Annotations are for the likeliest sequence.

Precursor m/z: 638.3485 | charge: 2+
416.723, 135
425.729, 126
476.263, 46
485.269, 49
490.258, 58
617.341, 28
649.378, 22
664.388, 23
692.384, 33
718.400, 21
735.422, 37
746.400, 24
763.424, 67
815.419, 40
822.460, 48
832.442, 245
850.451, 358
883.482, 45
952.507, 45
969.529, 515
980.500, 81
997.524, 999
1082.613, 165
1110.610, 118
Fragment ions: {"692.38": "b6", "763.42": "b7 +A", "850.45": "b8 +S", "425.73": "b8++", "997.52": "b9 +F", "1110.61": "b10 +I", "746.40": "b7-NH3", "832.44": "b8-H2O", "416.72": "b8-H2O++", "980.50": "b9-NH3", "490.26": "b9-H2O++", "664.39": "a6", "735.42": "a7", "822.46": "a8", "969.53": "a9", "1082.61": "a10", "649.38": "internal-PNRPIA"}
Matches:
* NPNRPIASFIF [99%]
Backbone bonds with an ion: 5 of 10
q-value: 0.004
Precursor neutral mass: 1274.682 Da
Cleavage: one end was not made by the enzyme
Order not shown by the fragments: N1-I6

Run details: Sample source (organism): Arabidopsis thaliana. Sample conditions: material: rosette leaf, StrepTactin affinity eluate. Cleavage enzyme: trypsin. MS/MS acquired on Q Exactive.